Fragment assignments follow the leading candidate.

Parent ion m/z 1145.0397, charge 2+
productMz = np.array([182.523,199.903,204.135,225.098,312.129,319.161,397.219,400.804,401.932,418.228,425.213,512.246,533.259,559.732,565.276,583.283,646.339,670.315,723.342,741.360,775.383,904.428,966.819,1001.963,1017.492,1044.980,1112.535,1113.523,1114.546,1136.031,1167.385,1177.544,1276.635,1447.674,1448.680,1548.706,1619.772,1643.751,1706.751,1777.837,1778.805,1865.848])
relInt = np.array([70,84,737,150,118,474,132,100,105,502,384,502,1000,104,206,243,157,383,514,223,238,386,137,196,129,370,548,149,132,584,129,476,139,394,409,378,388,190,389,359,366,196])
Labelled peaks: y2 (204.135) | y3 (319.161) | y4 (418.228) | y5 (533.259) | y6 (646.339) | y7 (775.383) | y8 (904.428) | y10 (1177.544) | y13 (1447.674) | y14 (1548.706) | y15 (1619.772) | y17 (1777.837) | y20^2 (1044.980) | b4 (425.213) | b5 (512.246) | b6 (583.283) | b7 (670.315) | b8 (741.360) | b12 (1112.535) | b16 (1643.751) | b6-18 (565.276) | b8-18 (723.342) | a4 (397.219) | p-18^2 (1136.031) | internal SH (225.098) | internal SHS (312.129) | y13 isotope (1448.680)
Rank 1: SISHSASATGNVC[Carbamidomethyl]IEEIDVDGK - confident, 99%
PTMs: carbamidomethylation on C13
Precursor mass error: +2.5 ppm
Cleavages seen: 15 of 21
From protein: Lamin-B1 (LMNB1, P20700)
Organism: Homo sapiens
Order taken from the database: S1-I2, S3-H4, G10-V12, C13-I14, G21-K22

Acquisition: The sample was obtained from Homo sapiens. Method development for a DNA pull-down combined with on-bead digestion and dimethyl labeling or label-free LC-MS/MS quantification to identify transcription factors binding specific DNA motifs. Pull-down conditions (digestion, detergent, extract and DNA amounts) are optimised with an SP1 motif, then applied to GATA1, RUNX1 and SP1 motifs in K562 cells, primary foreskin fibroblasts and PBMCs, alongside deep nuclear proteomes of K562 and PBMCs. Conditions of this sample: material: peripheral blood mononuclear cell nuclear extract; treatment: none (nuclear proteome); extract: nuclear extract, FASP digest; method: label-free, SAX fractionation; fraction: SAX pH 4. Frag. method: HCD.